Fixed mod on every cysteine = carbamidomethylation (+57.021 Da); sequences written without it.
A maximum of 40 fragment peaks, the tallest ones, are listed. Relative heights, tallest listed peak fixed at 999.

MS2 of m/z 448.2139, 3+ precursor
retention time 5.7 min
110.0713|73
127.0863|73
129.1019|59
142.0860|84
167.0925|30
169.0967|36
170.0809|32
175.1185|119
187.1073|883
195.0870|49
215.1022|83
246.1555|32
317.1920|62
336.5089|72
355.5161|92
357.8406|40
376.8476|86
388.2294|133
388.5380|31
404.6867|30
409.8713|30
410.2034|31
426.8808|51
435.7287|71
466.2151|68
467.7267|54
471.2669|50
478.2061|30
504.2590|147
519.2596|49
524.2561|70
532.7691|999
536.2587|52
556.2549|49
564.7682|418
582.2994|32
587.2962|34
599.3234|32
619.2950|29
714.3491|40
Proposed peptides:
  DVGHRDQM(ox)AAAR	0.99
Molecular formula: C52H87N21O19S
Calculated monoisotopic mass: 1341.6208 Da
Bonds covered: 9 of 11
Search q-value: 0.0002
Observed mass: 1341.620 Da
Peak annotations: {"175.1185": "y1", "246.1555": "y2", "317.1920": "y3", "388.2294": "y4", "467.7267": "y8++", "536.2587": "y9++", "357.8406": "y9+++", "564.7682": "y10++", "376.8476": "y10+++", "409.8713": "y11+++", "215.1022": "b2", "404.6867": "b7++", "478.2061": "b8++", "471.2669": "y5-CH4SO", "599.3234": "y6-CH4SO", "714.3491": "y7-CH4SO", "435.7287": "y8-CH4SO++", "504.2590": "y9-CH4SO++", "532.7691": "y10-CH4SO++", "556.2549": "y10-NH3++", "187.1073": "a2", "426.8808": "precursor-CH4SO+++", "167.0925": "internal-GH-CO", "195.0870": "internal-GH", "466.2151": "internal-GHRD", "110.0713": "Imm-H", "410.2034": "y11+++ M+1"}

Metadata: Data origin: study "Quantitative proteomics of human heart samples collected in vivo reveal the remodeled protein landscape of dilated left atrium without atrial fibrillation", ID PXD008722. The sample derives from Homo sapiens. Sample conditions: material: right atrium biopsy; clinical group: mitral valve regurgitation; fraction: 11. Protease: trypsin. Instrument: Q Exactive (fragmentation by HCD).